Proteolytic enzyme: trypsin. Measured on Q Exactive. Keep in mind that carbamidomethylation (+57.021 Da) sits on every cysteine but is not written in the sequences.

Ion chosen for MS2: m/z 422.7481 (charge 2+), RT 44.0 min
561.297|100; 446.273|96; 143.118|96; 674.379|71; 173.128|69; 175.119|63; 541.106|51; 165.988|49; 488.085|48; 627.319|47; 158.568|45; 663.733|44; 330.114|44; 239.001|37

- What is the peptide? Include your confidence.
  GIIDASLR
How sure: 99%
Competing matches: none found

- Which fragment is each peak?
  175.12 = y1, 446.27 = y4, 561.30 = y5, 674.38 = y6, 143.12 = a2

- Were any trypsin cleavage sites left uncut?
  Missed cleavages: none.

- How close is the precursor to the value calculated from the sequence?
  The m/z should be 422.7480 in theory, so the error is +0.3 ppm.